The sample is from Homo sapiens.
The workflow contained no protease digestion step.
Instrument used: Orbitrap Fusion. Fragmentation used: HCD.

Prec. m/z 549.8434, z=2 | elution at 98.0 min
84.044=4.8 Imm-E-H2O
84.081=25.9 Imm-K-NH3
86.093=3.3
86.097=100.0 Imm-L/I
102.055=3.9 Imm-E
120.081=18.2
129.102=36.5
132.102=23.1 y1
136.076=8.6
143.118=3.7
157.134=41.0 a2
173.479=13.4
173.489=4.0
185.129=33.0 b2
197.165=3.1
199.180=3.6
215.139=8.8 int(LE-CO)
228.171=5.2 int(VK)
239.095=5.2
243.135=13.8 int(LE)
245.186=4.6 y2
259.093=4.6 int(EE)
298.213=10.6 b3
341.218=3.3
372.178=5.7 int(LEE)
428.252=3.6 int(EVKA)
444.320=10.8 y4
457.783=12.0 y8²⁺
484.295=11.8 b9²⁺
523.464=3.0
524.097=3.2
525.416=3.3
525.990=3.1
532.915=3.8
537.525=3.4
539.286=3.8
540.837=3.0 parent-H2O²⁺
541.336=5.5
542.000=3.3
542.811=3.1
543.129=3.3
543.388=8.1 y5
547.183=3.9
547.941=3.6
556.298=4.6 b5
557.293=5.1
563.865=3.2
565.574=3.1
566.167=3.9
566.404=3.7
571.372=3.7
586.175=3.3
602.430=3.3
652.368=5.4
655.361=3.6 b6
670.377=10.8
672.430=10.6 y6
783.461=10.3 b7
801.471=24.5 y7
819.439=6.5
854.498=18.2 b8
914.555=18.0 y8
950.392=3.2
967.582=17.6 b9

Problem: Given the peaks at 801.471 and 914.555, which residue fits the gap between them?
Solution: Observed difference: 113.084. Matching residue: leucine or isoleucine (L/I). Residue mass: 113.084.

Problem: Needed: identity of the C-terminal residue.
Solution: L/I (leucine or isoleucine).

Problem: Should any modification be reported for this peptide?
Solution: Negative.

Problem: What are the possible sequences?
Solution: ALLEEVKALL
Estimated confidence: high
Alternatives: none close

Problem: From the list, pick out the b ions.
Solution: b2, b3, b5, b6, b7, b8 and b9.